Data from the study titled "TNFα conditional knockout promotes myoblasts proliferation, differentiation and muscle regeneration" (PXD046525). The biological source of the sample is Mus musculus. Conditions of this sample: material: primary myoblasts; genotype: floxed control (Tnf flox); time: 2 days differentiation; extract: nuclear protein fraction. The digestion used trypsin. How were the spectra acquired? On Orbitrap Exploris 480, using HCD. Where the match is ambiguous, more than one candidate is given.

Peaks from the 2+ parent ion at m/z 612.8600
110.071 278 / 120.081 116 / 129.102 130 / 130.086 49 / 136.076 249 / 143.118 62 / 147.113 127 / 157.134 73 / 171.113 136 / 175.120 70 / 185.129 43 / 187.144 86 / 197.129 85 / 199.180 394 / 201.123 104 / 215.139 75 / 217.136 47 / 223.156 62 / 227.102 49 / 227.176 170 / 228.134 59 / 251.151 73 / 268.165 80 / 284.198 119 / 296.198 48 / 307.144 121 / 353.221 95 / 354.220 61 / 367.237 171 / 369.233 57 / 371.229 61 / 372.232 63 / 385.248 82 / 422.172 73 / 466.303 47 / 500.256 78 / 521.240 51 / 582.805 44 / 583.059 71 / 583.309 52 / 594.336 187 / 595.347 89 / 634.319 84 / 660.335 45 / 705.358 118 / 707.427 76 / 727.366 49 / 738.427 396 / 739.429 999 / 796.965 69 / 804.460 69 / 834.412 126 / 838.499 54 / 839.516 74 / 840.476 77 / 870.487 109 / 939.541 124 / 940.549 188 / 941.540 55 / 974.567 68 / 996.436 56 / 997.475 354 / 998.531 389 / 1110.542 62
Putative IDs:
* LIGAYLPQPPR, 0.99
Theoretical neutral mass: 1223.7026 Da
Precursor mass error: +2.3 ppm
Cleavages seen: 6 of 10
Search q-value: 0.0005
Protein's organism: Mus musculus
Observed mass: 1223.705 Da
Marked peaks:
imm Y	136.076
y1	175.120
a2	199.180
b2	227.176
b3	284.198
y6(2+)	354.220
y5	594.336
y6	707.427
y7	870.487
Probably mixed in: LLYEALVDC[+57.0215]K (2+), giving y1 147.113, y2 307.144, y3 422.172, y4 521.240, y6 705.358, y8 997.475